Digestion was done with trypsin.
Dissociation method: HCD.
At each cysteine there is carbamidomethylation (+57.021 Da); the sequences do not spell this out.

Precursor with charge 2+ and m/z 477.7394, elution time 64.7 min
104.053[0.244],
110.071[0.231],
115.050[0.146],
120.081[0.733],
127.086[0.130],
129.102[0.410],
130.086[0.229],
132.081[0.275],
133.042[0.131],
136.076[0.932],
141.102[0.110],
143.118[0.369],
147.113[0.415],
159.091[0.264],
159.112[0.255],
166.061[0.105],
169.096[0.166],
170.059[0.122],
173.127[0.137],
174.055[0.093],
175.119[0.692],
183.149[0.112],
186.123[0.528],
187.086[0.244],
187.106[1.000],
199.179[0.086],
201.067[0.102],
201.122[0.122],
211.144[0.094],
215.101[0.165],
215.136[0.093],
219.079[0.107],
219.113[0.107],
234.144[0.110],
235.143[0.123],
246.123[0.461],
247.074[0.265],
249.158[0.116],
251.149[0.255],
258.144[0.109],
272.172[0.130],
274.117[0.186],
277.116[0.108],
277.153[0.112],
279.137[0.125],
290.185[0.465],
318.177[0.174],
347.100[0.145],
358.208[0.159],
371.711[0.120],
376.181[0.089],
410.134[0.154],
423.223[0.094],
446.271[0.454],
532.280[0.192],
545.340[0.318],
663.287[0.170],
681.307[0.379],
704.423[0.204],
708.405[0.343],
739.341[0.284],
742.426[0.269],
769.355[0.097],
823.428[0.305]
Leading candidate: MDYVAISR (firm, 99%)
Formula: C41H67N11O13S
Explained intensity: 26%
Backbone bonds with an ion: 5 of 7
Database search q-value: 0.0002
Neutral mass: 953.464 Da
Residues the ladder does not order: A5-S7
Peak annotations: [(175.119, "y1"), (446.271, "y4"), (545.340, "y5"), (708.405, "y6"), (823.428, "y7"), (247.074, "b2"), (410.134, "b3"), (358.208, "y3-NH3"), (219.079, "a2"), (104.053, "immonium M"), (136.076, "immonium Y")]